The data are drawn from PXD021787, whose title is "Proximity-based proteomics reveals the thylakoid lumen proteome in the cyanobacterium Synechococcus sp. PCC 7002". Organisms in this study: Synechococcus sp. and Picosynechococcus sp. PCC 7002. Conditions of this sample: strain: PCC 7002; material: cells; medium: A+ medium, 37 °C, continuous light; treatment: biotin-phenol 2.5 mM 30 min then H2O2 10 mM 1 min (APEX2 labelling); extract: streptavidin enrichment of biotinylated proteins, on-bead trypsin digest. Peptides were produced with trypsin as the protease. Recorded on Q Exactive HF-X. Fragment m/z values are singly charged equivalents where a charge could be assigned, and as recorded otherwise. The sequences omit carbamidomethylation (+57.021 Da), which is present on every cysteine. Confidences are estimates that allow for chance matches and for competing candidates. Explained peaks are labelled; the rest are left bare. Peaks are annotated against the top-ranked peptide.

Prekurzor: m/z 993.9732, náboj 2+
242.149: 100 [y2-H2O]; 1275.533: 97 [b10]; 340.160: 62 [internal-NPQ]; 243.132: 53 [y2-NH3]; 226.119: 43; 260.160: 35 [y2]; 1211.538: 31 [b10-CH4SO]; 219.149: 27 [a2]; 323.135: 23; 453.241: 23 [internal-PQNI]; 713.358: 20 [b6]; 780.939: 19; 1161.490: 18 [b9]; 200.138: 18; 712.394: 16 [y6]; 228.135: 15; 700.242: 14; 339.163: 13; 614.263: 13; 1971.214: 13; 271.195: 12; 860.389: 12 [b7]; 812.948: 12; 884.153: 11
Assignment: FVDTIHM[+15.9949]WDNPQNIQL (confidence 0.90)
Elemental formula: C89H131N23O27S | Explained intensity: 71% | Cleavages seen: 5 of 15 | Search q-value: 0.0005 | From protein: D-fructose 1,6-bisphosphatase class 2/sedoheptulose 1,7-bisphosphatase (SYNPCC7002_A1301, B1XLK5) | Position in protein: 330-345 | Residues the ladder does not order: F1-H6, W8-D9, P11-I14, Q15-L16